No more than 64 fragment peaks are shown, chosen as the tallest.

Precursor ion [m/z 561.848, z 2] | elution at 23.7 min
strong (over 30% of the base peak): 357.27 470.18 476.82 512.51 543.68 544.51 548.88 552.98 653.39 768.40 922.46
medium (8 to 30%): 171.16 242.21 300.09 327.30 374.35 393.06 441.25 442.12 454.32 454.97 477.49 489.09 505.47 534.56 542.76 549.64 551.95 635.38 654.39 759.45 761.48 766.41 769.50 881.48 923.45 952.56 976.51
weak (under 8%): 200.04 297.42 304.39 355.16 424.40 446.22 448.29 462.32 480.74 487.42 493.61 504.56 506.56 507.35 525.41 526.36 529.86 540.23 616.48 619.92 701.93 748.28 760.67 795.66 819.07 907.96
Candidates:
1. VAAIDPAKPIK - confident, 99%
Chemical formula: C52H91N13O14; Intensity explained: 54%; Neutral mass: 1121.681 Da; Stretches of unproven order: P6-K8, P9-I10
Marked peaks: y3 357.27; y6 653.39; y7 768.40; y8 881.48; y8 2+ 441.25; y9 952.56; y9 2+ 476.82; y10 2+ 512.51; b2 171.16; b4 355.16; b5 470.18; b8 766.41; b10 976.51; y6-H2O 635.38; b3 or y2-H2O 242.21; y6 2+ or a4 327.30; p-H2O 2+ 552.98; y6 isotope 654.39; y7 isotope 769.50

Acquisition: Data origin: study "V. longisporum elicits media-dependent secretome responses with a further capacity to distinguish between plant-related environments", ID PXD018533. Sample species: Verticillium longisporum. Sample conditions: strain: Vl43; material: culture supernatant (exoproteome); medium: simulated xylem medium; time: 4 days in test medium after 4 days pre-culture. Proteins were proteolysed with trypsin. The instrument in this experiment was LTQ Orbitrap Velos; ions were fragmented by CID. Fragment tolerance: 0.5 m/z.